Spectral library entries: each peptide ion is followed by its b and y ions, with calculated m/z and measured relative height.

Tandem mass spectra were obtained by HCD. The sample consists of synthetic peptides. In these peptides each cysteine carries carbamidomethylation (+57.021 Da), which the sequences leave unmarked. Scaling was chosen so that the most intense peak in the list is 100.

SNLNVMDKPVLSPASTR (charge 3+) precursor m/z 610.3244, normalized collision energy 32
175.119 6% "y1"
202.082 72% "b2"
266.148 28% "y5++"
276.167 1% "y2"
309.664 6% "y6++"
315.166 13% "b3"
363.199 7% "y3"
429.209 9% "b4"
434.236 12% "y4"
464.267 10% "y9++"
528.314 13% "y10++"
531.289 67% "y5"
585.828 5% "y11++"
618.321 54% "y6"
651.348 19% "y12++"
700.882 16% "y13++"
731.405 34% "y7"
757.903 28% "y14++"
774.345 2% "b7"
814.445 16% "y15++"
830.473 10% "y8"
902.440 2% "b8"
927.526 100% "y9"
1055.621 6% "y10"
1098.561 4% "b10"
1170.648 6% "y11"
1301.688 4% "y12"

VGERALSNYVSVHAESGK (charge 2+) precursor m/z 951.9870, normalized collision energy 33
147.113 12% "y1"
204.134 13% "y2"
291.166 31% "y3"
420.209 30% "y4"
442.241 11% "b4"
491.246 59% "y5"
495.754 14% "b9++"
513.278 6% "b5"
545.288 4% "b10++"
588.804 11% "b11++"
626.362 5% "b6"
628.305 67% "y6"
638.338 3% "b12++"
706.868 59% "b13++"
713.394 4% "b7"
727.373 10% "y7"
742.386 43% "b14++"
806.908 57% "b15++"
809.421 8% "y15++"
814.405 28% "y8"
827.437 19% "b8"
850.424 23% "b16++"
873.942 2% "y16++"
878.934 12% "b17++"
902.453 7% "y17++"
913.474 5% "y9"
990.500 25% "b9"
1076.537 5% "y10"
1089.569 35% "b10"
1176.601 36% "b11"
1275.669 100% "b12"
1277.612 9% "y12"
1390.696 4% "y13"
1412.728 33% "b13"
1461.733 6% "y14"
1483.765 12% "b14"
1612.808 11% "b15"

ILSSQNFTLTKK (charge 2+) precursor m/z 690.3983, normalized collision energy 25
147.113 12% "y1"
227.175 35% "b2"
275.208 7% "y2"
314.207 9% "b3"
376.255 10% "y3"
489.340 6% "y4"
529.298 2% "b5"
533.798 9% "y9++"
577.314 100% "y10++"
590.387 6% "y5"
633.856 40% "y11++"
737.456 8% "y6"
851.499 16% "y7"
979.557 6% "y8"
1004.541 3% "b9"
1066.589 16% "y9"
1153.621 72% "y10"

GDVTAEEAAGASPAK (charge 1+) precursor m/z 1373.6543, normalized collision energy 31
147.113 10% "y1"
218.150 8% "y2"
272.124 8% "b3"
315.203 66% "y3"
373.172 13% "b4"
402.235 76% "y4"
444.209 18% "b5"
473.272 31% "y5"
530.293 100% "y6"
573.251 30% "b6"
601.330 79% "y7"
672.367 63% "y8"
702.294 30% "b7"
773.331 42% "b8"
801.410 37% "y9"
844.368 34% "b9"
901.390 33% "b10"
930.453 16% "y10"
972.427 30% "b11"
1001.490 15% "y11"
1059.459 15% "b12"
1102.537 15% "y12"
1201.606 25% "y13"

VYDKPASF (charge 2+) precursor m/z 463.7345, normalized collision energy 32
166.086 27% "y1"
253.118 20% "y2"
263.139 7% "b2"
324.155 4% "y3"
378.166 2% "b3"
421.208 100% "y4"
549.303 18% "y5"
664.330 42% "y6"
674.351 1% "b6"
761.383 2% "b7"
827.393 31% "y7"

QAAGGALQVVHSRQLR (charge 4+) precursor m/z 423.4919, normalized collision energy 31
175.119 13% "y1"
200.103 2% "b2"
299.179 5% "y7+++"
330.201 3% "y5++"
332.202 2% "y8+++"
385.183 2% "b5"
398.730 15% "y6++"
412.583 3% "y10+++"
448.265 42% "y7++"
455.269 2% "y12+++"
456.220 14% "b6"
497.799 79% "y8++"
561.828 100% "y9++"
618.370 26% "y10++"
653.889 9% "y11++"
682.399 12% "y12++"
710.910 6% "y13++"
746.429 2% "y14++"

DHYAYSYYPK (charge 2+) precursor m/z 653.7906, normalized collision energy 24
147.113 2% "y1"
244.166 54% "y2"
253.093 100% "b2"
407.229 9% "y3"
416.156 38% "b3"
487.194 18% "b4"
570.292 3% "y4"
596.277 28% "y9++"
650.257 9% "b5"
657.324 12% "y5"
737.289 4% "b6"
820.388 20% "y6"
891.425 43% "y7"
900.352 7% "b7"
1054.488 70% "y8"
1063.416 21% "b8"

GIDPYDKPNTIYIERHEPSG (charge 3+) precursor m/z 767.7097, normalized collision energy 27
163.071 7% "y2"
171.113 39% "b2"
260.124 66% "y3"
286.140 25% "b3"
341.667 7% "y6++"
383.193 2% "b4"
389.167 2% "y4"
462.730 5% "y8++"
526.226 2% "y5"
544.262 12% "y9++"
551.264 5% "b10++"
651.328 5% "y11++"
661.283 4% "b6"
682.327 9% "y6"
745.880 4% "b13++"
756.876 32% "y13++"
789.378 4% "b7"
811.369 14% "y7"
820.923 39% "y14++"
878.437 30% "y15++"
888.452 4% "b15++"
924.453 21% "y8"
956.981 7% "b16++"
959.968 23% "y16++"
1000.473 5% "b9"
1008.495 100% "y17++"
1021.503 37% "b17++"
1066.008 32% "y18++"
1087.517 45% "y9"
1101.521 7% "b10"
1200.601 4% "y10"
1214.605 14% "b11"
1512.744 11% "y13"

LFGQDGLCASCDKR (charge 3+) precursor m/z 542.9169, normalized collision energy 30
175.119 25% "y1"
261.160 15% "b2"
303.214 29% "y2"
333.155 3% "y5++"
418.241 4% "y3"
448.689 10% "y7++"
505.231 9% "y8++"
533.742 32% "y9++"
578.271 3% "y4"
591.255 53% "y10++"
655.285 4% "y11++"
665.304 16% "y5"
683.796 100% "y12++"
736.341 24% "y6"
757.330 33% "y13++"
896.371 24% "y7"
1009.455 4% "y8"
1066.477 9% "y9"
1181.504 16% "y10"

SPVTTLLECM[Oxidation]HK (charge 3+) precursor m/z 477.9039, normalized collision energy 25
147.113 12% "y1"
185.092 35% "b2"
284.160 15% "b3"
296.123 5% "y4++"
360.644 5% "y5++"
385.208 3% "b4"
417.186 10% "y6++"
431.207 2% "y3"
473.728 15% "y7++"
486.256 5% "b5"
524.252 28% "y8++"
574.776 100% "y9++"
591.238 17% "y4"
599.340 10% "b6"
624.310 98% "y10++"
672.836 23% "y11++"
720.280 33% "y5"
833.364 18% "y6"
946.448 7% "y7"
1047.496 3% "y8"

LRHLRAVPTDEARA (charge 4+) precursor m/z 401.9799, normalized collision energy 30
246.156 11% "y2"
249.829 2% "b6+++"
282.852 8% "b7+++"
317.193 33% "y3"
338.722 6% "b5++"
374.240 15% "b6++"
423.775 100% "b7++"
446.236 25% "y4"
522.825 9% "b9++"
561.263 25% "y5"
580.338 14% "b10++"
662.310 4% "y6"